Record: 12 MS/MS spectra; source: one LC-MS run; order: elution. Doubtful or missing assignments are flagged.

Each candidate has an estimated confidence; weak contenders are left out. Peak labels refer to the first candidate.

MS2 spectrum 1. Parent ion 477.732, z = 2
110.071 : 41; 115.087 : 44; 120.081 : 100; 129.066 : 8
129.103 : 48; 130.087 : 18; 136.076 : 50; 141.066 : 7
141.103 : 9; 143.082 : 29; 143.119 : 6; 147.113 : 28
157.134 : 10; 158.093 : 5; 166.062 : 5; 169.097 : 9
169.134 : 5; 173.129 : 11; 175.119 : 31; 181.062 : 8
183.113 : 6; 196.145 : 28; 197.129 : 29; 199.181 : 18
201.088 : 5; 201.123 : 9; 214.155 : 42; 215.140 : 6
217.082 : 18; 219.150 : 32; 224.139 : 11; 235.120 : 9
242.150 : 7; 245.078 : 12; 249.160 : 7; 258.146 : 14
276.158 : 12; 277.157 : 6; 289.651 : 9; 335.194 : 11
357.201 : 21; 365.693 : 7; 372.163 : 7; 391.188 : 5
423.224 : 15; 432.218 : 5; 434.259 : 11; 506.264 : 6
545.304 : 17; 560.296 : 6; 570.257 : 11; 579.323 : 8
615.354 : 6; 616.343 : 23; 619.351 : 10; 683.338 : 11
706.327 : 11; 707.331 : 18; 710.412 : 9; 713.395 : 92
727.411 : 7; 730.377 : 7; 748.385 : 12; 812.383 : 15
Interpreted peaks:
* 120.081 = immonium F
* 129.103 = y1-18
* 115.087 = a2
* 143.082 = b2
* 147.113 = y1
* 130.087 = y1-17
* 812.383 = y6
* 423.224 = y3
* 258.146 = y2-18
* 748.385 = y6-64
* 276.158 = y2
* 683.338 = y5
* 570.257 = y4
* 506.264 = y4-64
Sequence: AAELM[Oxidation]FEK (prob. 95%)
Modifications: oxidation on M5
Explained intensity: 33%
Stretches of unproven order: none

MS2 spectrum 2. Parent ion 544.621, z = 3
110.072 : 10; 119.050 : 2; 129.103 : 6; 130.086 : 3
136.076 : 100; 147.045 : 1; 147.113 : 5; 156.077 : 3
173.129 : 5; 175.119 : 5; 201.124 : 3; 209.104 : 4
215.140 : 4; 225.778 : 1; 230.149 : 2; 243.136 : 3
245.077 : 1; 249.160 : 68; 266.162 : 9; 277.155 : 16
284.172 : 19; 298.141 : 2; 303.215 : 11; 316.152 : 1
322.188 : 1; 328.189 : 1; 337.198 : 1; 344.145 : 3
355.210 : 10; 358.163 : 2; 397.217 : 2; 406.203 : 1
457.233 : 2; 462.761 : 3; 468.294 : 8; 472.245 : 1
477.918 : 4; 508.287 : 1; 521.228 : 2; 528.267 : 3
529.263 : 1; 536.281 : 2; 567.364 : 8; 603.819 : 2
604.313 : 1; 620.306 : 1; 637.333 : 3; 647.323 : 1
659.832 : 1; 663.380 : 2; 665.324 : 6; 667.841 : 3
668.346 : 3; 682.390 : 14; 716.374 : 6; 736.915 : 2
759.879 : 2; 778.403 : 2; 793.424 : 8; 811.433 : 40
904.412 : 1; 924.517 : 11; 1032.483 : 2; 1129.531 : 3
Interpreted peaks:
* 303.215 = y2
* 665.324 = b11(2+)
* 716.374 = y11(2+)
* 173.129 = a2
* 175.119 = y1
* 477.918 = y11(3+)
* 201.124 = b2
* 668.346 = y10(2+) iso1
* 667.841 = y10(2+)
* 603.819 = y9(2+)
* 536.281 = b5-18
* 759.879 = y12(2+)
Sequence: LSPQQLRDEFDKR (prob. 90%)
Modifications: none
Explained intensity: 11%
Stretches of unproven order: Q5-D11

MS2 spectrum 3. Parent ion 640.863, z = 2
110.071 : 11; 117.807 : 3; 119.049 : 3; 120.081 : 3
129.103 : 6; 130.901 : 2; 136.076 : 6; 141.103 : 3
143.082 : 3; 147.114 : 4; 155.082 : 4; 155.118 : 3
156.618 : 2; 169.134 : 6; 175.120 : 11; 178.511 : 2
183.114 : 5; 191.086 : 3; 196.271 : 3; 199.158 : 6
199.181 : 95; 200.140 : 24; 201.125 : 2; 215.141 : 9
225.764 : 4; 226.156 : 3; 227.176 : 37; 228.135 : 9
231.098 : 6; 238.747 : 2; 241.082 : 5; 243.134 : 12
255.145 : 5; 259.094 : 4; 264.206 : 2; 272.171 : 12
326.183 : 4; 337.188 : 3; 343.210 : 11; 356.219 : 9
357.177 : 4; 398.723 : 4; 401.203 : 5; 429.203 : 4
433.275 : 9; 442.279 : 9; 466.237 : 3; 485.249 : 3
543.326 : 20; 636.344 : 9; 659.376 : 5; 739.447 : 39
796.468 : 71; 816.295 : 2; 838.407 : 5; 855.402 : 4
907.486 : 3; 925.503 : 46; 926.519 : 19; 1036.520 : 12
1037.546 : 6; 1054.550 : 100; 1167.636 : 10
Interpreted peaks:
* 1054.550 = y10
* 199.181 = a2
* 796.468 = y8
* 925.503 = y9
* 739.447 = y7
* 227.176 = b2
* 543.326 = y5
* 272.171 = y2
* 243.134 = int IE
* 343.210 = y3
* 175.120 = y1
* 1167.636 = y11
* 215.141 = int IE-28
* 356.219 = b3
* 442.279 = y4
* 231.098 = int EE-28
* 241.082 = int EE-18
* 255.145 = y2-17
* 183.114 = int VT-18
* 326.183 = y3-17
* 155.082 = int GP
* 259.094 = int EE
* 201.125 = int VT
Sequence: IIEEGPVTVAPR (prob. 99%)
Modifications: none
Explained intensity: 71%
Stretches of unproven order: P6-V7

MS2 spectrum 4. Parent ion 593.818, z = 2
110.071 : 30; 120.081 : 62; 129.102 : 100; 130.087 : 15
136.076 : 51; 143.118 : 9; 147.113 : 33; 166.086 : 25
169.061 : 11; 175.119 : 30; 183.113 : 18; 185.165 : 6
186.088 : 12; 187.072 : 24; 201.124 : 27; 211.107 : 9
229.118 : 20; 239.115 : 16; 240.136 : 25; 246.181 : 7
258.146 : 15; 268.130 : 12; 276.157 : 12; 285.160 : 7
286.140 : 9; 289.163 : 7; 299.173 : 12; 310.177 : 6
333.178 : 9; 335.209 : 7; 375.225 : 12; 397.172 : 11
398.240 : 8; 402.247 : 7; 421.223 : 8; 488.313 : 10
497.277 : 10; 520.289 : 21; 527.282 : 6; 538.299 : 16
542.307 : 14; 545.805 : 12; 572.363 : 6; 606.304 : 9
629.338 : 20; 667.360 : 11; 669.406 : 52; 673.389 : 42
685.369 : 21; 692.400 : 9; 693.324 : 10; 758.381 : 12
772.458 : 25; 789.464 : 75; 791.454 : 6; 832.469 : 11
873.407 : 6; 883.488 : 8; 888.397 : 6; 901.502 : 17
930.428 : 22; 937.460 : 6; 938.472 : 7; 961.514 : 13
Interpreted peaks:
* 129.102 = y1-18
* 673.389 = y6
* 147.113 = y1
* 772.458 = y7
* 187.072 = b2
* 520.289 = y10-18(2+)
* 901.502 = y8
* 258.146 = a3
* 130.087 = y1-17
* 375.225 = y3
* 268.130 = b3-18
* 276.157 = y2
* 299.173 = int GQL
* 397.172 = b4-18
* 169.061 = b2-18
* 488.313 = y4
* 286.140 = b3
* 398.240 = int VGQL
* 883.488 = y8-18
Sequence: EGVEVGQLVEK (prob. 99%)
Modifications: none
Explained intensity: 34%
Stretches of unproven order: E1-G2, G6-Q7
Likely also present: HTISVFVGDESGM[Oxidation]INR (3+), giving y1 175.119, b2 239.115, y2 289.163, y3 402.247, b5 538.299, y5 606.304, b6 685.369

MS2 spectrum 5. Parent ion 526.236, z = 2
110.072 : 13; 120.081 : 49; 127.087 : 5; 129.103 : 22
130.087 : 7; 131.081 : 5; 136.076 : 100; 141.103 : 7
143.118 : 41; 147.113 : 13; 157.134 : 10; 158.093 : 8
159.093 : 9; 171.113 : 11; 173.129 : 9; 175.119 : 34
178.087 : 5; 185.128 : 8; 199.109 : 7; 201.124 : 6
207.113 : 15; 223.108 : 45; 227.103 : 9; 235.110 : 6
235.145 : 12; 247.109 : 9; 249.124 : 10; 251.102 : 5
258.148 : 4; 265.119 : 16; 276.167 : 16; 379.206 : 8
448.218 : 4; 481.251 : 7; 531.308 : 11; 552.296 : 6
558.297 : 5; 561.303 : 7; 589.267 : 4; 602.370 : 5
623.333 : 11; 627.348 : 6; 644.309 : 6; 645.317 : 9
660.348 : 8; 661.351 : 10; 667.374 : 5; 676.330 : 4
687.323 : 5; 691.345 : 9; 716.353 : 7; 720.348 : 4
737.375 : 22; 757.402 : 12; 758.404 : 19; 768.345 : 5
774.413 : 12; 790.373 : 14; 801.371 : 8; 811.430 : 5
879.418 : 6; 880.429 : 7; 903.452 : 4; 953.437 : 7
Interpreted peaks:
* 136.076 = immonium Y
* 120.081 = immonium F
* 223.108 = a2
* 175.119 = y1
* 737.375 = y6-64
* 623.333 = y5-64
* 158.093 = y1-17
* 801.371 = y6
* 552.296 = y4-64
* 251.102 = b2
* 687.323 = y5
Sequence: SYNAFM[Oxidation]FR (prob. 45%); else SYNSFMFR (prob. 40%)
More than one sequence is compatible with the scan.

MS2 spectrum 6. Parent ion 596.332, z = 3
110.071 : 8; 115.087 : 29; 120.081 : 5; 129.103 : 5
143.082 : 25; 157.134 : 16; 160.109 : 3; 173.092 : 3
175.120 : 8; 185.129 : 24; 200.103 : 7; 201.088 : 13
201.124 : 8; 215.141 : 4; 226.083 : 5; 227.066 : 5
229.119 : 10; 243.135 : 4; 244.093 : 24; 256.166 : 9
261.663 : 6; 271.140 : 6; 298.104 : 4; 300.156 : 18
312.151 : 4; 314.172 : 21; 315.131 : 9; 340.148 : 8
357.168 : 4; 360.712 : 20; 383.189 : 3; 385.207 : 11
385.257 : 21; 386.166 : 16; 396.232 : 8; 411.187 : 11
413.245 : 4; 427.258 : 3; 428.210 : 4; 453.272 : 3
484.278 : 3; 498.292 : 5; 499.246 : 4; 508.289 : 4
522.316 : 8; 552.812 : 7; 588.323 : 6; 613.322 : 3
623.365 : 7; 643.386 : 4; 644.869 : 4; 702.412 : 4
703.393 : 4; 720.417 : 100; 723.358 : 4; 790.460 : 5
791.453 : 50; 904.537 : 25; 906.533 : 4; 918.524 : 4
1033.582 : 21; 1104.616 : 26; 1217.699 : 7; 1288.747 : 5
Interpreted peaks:
* 720.417 = y6
* 791.453 = y7
* 115.087 = a2
* 1104.616 = y10
* 904.537 = y8
* 143.082 = b2
* 185.129 = int IA
* 244.093 = int QD
* 314.172 = int LAE
* 385.257 = y3
* 1033.582 = y9
* 360.712 = y6(2+)
* 300.156 = int DIA
* 386.166 = b4
* 157.134 = int IA-28
* 201.088 = int AE
* 385.207 = int ALAE
* 229.119 = int DI
* 256.166 = int ALA
* 315.131 = int AQD
* 396.232 = y7(2+)
* 110.071 = immonium H
* 522.316 = y4
* 175.120 = y1
* 201.124 = int DI-28
* 623.365 = y5
* 1217.699 = y11
* 200.103 = int AQ
* 552.812 = y10(2+)
* 271.140 = b3
* 261.663 = y4(2+)
* 1288.747 = y12
* 508.289 = y9-18(2+)
* 644.869 = y12(2+)
* 215.141 = int EL-28
* 243.135 = int EL
* 703.393 = y6-17
* 499.246 = b5
* 702.412 = y6-18
* 427.258 = int LAEL
* 173.092 = int AE-28
Sequence: AAQDIALAELAPTHPIR (prob. 99%)
Modifications: none
Explained intensity: 85%
Stretches of unproven order: P15-I16

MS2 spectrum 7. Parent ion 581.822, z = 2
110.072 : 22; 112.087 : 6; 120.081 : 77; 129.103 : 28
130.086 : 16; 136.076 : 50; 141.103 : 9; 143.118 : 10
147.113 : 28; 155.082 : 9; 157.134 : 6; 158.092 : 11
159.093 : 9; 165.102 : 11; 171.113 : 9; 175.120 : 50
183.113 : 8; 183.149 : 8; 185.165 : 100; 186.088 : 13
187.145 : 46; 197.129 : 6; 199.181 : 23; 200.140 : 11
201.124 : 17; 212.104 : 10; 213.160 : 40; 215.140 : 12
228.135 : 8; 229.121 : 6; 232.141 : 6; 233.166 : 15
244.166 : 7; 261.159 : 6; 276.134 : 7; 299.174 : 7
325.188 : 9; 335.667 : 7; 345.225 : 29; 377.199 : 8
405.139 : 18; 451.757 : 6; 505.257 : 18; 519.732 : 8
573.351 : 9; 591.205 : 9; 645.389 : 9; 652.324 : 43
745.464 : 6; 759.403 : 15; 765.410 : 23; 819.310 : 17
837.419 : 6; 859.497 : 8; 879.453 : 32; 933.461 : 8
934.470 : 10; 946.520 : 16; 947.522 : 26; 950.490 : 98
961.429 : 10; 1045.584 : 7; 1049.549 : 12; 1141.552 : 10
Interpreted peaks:
* 185.165 = a2
* 950.490 = y8
* 120.081 = immonium F
* 175.120 = y1
* 652.324 = y5
* 213.160 = b2
* 879.453 = y7
* 765.410 = y6
* 505.257 = y4
* 233.166 = int LF-28
* 186.088 = int AN
* 158.092 = y1-17
* 200.140 = int NL-28
* 934.470 = y8-17 iso1
* 143.118 = int VA-28
* 171.113 = int VA
* 933.461 = y8-17
* 377.199 = y3
* 228.135 = int NL
* 276.134 = int FQ
* 299.174 = int ANL
* 112.087 = immonium R-17
* 261.159 = int LF
Sequence: LVANLFQMAR (prob. 99%)
Modifications: none
Explained intensity: 52%
Stretches of unproven order: L1-V2, M8-A9

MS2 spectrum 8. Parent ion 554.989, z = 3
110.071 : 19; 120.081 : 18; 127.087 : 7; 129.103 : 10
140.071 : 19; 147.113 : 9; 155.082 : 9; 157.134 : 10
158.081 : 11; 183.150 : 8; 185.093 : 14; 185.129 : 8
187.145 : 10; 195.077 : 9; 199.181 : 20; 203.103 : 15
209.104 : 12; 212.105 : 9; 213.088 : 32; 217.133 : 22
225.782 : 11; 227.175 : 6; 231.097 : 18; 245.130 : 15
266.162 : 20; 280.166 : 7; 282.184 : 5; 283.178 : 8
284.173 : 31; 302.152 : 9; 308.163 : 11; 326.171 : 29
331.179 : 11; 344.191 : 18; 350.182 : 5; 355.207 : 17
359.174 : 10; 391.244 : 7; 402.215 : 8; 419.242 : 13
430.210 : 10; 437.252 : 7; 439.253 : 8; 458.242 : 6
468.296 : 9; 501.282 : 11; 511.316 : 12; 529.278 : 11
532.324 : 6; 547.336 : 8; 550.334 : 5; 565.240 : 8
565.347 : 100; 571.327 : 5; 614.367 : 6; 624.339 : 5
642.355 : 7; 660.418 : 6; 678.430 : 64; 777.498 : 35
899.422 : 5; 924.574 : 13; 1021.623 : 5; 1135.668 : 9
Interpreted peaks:
* 565.347 = y5
* 678.430 = y6
* 777.498 = y7
* 213.088 = b2-18
* 284.173 = y2
* 326.171 = b3-18
* 217.133 = int PF-28
* 266.162 = y2-18
* 199.181 = int LI-28
* 110.071 = immonium H
* 120.081 = immonium F
* 231.097 = b2
* 355.207 = y3
* 203.103 = a2
* 245.130 = int PF
* 924.574 = y8
* 419.242 = int PLAH
* 511.316 = y9(2+)
* 209.104 = int AH
* 359.174 = int GGPF
* 129.103 = y1-18
* 157.134 = int IA-28
* 147.113 = y1
* 155.082 = int GP
* 1135.668 = y11
* 468.296 = y4
* 302.152 = int GPF
* 212.105 = int GGP
* 283.178 = y5(2+)
* 439.253 = b4-18
* 185.129 = int IA
* 642.355 = b7
* 127.087 = int GP-28
* 227.175 = int LI
* 282.184 = int PLA
* 624.339 = b7-18
* 1021.623 = y9
Sequence: ETLIAGGPFVLPLAHK (prob. 99%)
Modifications: none
Explained intensity: 73%
Stretches of unproven order: E1-T2, L3-A5

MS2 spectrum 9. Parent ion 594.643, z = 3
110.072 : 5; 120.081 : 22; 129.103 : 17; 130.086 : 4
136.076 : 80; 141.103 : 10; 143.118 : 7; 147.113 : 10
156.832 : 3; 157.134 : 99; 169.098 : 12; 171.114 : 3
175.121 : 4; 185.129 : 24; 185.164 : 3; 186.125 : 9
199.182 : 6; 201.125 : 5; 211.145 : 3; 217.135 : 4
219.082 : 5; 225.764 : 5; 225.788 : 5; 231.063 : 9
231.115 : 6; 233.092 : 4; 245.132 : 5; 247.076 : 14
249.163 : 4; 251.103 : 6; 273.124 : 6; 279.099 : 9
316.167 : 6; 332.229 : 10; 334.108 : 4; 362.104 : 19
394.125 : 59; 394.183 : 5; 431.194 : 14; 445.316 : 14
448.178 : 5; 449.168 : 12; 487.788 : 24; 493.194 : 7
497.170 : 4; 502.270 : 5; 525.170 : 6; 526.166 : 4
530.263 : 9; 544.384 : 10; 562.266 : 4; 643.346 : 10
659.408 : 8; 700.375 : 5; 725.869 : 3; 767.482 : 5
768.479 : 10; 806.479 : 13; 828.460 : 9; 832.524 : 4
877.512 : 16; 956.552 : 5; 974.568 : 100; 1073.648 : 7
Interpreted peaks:
* 974.568 = y9
* 157.134 = a2
* 136.076 = immonium Y
* 394.125 = int YDD
* 487.788 = y9(2+)
* 185.129 = b2
* 120.081 = immonium F
* 362.104 = int DDM
* 129.103 = y1-18
* 877.512 = y8
* 445.316 = y4
* 431.194 = int PAFD
* 247.076 = int DM
* 806.479 = y7
* 169.098 = int PA
* 643.346 = int PAFDVL
* 332.229 = y3
* 544.384 = y5
* 141.103 = int PA-28
* 147.113 = y1
* 530.263 = int PAFDV
* 231.063 = int DD
* 186.125 = int GK
* 279.099 = int YD
* 659.408 = y6
* 143.118 = int LG-28
* 1073.648 = y10
* 316.167 = int PAF
* 251.103 = int YD-28
* 231.115 = int MV
* 219.082 = int DM-28
* 956.552 = y9-18
* 130.086 = y1-17
* 171.114 = int LG
Sequence: ALYDDMVPAFDVLGKK (prob. 99%)
Modifications: none
Explained intensity: 81%
Stretches of unproven order: A1-L2, Y3-M6, G14-K15

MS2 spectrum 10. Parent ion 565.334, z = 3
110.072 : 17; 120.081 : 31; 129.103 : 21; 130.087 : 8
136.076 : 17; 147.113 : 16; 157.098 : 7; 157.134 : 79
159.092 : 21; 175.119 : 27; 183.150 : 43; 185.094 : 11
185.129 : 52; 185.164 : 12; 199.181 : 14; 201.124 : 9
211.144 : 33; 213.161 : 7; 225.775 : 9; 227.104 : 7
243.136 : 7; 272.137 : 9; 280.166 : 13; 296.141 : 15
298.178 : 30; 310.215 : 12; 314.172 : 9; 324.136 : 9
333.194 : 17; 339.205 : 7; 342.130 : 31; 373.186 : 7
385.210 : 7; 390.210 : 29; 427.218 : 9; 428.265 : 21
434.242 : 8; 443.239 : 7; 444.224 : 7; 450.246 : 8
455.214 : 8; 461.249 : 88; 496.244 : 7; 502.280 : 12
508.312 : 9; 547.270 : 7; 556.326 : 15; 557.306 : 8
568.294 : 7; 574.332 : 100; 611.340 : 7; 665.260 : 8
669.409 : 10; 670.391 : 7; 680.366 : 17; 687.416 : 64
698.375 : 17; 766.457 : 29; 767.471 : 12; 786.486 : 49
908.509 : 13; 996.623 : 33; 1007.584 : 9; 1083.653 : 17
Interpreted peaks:
* 574.332 = y5
* 461.249 = y4
* 157.134 = a2
* 687.416 = y6
* 185.129 = b2
* 786.486 = y7
* 183.150 = int PL-28
* 996.623 = y9
* 211.144 = int PL
* 298.178 = int SPL
* 390.210 = y3
* 175.119 = y1
* 680.366 = b7-18
* 1083.653 = y10
* 698.375 = b7
* 556.326 = y5-18
* 280.166 = int SPL-18
* 908.509 = b9
* 310.215 = int PIV
* 185.164 = int IV-28
* 185.094 = int SP
* 669.409 = y6-18
* 272.137 = y2-17
* 201.124 = int LS
* 314.172 = b3
* 508.312 = int PLSPI
* 427.218 = int LESP
* 1007.584 = b10
* 557.306 = y5-17
* 243.136 = int LE
* 444.224 = y4-17
* 443.239 = y4-18
* 670.391 = y6-17
* 385.210 = int SPLS
* 373.186 = y3-17
* 611.340 = b6
* 213.161 = int IV
* 157.098 = int SP-28
Sequence: ALESPLSPIVILATNR (prob. 99%)
Modifications: none
Explained intensity: 71%
Stretches of unproven order: A1-L2, S4-L6, P8-I9, T14-N15

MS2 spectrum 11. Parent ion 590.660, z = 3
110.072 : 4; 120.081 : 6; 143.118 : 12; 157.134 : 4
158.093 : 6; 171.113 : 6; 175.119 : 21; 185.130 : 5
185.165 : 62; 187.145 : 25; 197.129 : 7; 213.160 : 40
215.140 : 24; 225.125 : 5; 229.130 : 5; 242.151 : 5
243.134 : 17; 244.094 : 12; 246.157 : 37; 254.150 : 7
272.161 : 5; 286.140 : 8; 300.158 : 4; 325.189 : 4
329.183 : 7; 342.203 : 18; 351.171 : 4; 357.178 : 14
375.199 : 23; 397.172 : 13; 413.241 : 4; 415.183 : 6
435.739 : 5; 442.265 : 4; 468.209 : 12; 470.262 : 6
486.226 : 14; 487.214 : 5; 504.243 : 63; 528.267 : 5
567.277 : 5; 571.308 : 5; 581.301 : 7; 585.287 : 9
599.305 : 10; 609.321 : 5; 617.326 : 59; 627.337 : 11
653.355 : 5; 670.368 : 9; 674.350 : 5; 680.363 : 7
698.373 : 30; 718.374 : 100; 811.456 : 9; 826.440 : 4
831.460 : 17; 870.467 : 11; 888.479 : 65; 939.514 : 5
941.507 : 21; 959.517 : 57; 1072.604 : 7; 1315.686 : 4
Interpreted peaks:
* 718.374 = y6
* 888.479 = y8
* 504.243 = y4
* 185.165 = a2
* 617.326 = y5
* 959.517 = y9
* 213.160 = b2
* 246.157 = y2
* 698.373 = b7
* 187.145 = int LT-28
* 215.140 = int LT
* 375.199 = y3
* 175.119 = y1
* 941.507 = y9-18
* 342.203 = b3
* 831.460 = y7
* 243.134 = int LE
* 357.178 = int LGDA
* 244.094 = int GDA
* 143.118 = int LG-28
* 870.467 = y8-18
* 627.337 = b6
* 811.456 = b8
* 286.140 = int LGD
* 1072.604 = y10
* 254.150 = int GLT-18
* 197.129 = int LT-18
* 680.363 = b7-18
* 158.093 = y1-17
* 171.113 = int LG
* 415.183 = int ELGD
* 609.321 = b6-18
* 939.514 = b10
* 242.151 = int IAG
* 185.130 = int AI
* 272.161 = int GLT
* 229.130 = y2-17
* 487.214 = y4-17
* 435.739 = y8-18(2+)
* 225.125 = int LE-18
* 157.134 = int AI-28
* 1315.686 = y13
* 413.241 = int LELG
* 300.158 = y5-18(2+)
Sequence: VLELGDAIAGLTLEEAR (prob. 99%)
Modifications: none
Explained intensity: 86%
Stretches of unproven order: V1-L2, G5-D6

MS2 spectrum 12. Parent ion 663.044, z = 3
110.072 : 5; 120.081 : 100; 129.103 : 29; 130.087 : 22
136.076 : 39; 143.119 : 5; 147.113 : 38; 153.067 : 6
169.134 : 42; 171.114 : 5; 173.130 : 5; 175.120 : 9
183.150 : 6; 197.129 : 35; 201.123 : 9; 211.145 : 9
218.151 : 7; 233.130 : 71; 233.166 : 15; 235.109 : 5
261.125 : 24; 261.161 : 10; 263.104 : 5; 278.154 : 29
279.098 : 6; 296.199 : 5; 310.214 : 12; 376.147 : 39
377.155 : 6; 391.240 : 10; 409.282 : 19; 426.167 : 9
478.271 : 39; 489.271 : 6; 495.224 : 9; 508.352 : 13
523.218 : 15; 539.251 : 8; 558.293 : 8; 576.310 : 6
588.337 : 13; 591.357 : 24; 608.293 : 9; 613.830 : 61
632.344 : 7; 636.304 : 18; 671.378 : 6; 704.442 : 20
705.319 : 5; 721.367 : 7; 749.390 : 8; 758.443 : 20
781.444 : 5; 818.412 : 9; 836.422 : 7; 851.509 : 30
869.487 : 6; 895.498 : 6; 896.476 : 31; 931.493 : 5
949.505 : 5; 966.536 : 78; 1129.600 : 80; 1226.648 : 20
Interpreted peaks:
* 120.081 = immonium F
* 147.113 = y1
* 129.103 = y1-18
* 130.087 = y1-17
* 758.443 = y8
* 233.166 = a2
* 588.337 = y6
* 261.161 = b2
* 201.123 = y2-17
* 218.151 = y2
* 632.344 = b6
Sequence: LFASNVLVSGLQGLGAEIAK (prob. 60%); else LFASNVLVSGIQGLGAEIAK (prob. 30%)
I/L variants: identical fragment masses.

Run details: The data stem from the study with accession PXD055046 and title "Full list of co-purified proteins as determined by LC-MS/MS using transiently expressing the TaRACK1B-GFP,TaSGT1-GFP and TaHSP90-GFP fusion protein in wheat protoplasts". The sample material stems from Triticum aestivum. GFP-tagged wheat proteins TaRACK1B, TaSGT1 and TaHSP90 were transiently expressed in wheat protoplasts and immunoprecipitated to identify their co-purifying interacting proteins by LC-MS/MS. Each run holds the pull-down of one bait protein. The digesting enzyme was trypsin. Fragmented by HCD.